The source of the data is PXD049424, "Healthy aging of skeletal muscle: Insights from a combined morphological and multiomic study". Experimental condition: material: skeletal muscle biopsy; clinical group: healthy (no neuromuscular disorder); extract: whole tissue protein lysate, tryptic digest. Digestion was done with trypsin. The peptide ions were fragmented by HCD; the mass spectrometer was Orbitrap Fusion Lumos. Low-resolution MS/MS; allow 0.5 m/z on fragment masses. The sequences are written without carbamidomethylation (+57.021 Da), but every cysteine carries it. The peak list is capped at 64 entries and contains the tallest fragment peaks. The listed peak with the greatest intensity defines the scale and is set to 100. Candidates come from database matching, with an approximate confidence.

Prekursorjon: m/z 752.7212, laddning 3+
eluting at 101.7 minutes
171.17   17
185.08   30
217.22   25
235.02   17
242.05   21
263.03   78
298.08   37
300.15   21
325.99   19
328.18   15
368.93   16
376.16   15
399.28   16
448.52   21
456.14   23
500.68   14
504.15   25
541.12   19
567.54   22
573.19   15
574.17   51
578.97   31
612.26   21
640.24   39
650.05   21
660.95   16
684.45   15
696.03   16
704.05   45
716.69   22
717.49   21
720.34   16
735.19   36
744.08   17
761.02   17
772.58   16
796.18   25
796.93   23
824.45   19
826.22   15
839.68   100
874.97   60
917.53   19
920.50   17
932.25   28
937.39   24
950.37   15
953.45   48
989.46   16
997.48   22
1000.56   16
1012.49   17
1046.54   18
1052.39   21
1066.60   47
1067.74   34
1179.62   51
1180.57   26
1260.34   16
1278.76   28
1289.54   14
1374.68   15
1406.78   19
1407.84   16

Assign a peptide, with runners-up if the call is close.
FDMNASAIQVLIEHIGNLDR (near certain)

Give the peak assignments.
574.17 y5 | 824.45 y7 +HI | 953.45 y8 +E | 1066.60 y9 +I | 1179.62 y10 +L | 1278.76 y11 +V | 640.24 y11++ | 1406.78 y12 +Q | 704.05 y12++ | 796.18 y14++ +AI | 839.68 y15++ +S | 874.97 y16++ +A | 932.25 y17++ +N | 997.48 y18++ +M | 263.03 b2 +FD | 578.97 b5 +MNA | 716.69 b13++ | 376.16 b3-H2O | 235.02 a2 | 950.37 a9 | 1067.74 y9 isotope | 1180.57 y10 isotope | 1407.84 y12 isotope

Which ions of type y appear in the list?
y5, y7, y8, y9, y10, y11, y12, y14, y15, y16, y17 and y18.